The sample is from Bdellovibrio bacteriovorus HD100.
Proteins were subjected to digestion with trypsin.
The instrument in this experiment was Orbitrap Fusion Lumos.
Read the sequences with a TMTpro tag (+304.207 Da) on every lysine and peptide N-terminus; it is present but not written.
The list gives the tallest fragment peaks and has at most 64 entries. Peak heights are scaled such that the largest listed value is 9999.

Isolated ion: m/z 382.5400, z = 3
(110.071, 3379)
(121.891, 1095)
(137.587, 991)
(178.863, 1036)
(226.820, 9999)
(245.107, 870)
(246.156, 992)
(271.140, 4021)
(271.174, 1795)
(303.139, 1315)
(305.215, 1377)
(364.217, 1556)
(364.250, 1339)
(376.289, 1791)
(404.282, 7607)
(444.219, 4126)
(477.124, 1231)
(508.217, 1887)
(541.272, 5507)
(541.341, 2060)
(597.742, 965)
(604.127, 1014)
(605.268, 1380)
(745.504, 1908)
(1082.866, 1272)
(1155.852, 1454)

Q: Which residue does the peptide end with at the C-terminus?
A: The residue is arginine (R).

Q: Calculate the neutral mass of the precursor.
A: A neutral mass of 1144.598 Da follows from (m/z − 1.00728) × 3.

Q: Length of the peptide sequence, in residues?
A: Peptide length = 7 residues.

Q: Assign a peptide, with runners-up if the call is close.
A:
1. VHPGEM(+15.99)R (strong)

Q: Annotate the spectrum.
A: immonium H = 110.071, y5-64^2 = 271.140, b2^2 = 271.174, y5^2 = 303.139, cleaved tag = 305.215, a1 = 376.289, b1 = 404.282, y4-64 = 444.219, y4 = 508.217, y5-64 = 541.272, b2 = 541.341, y5 = 605.268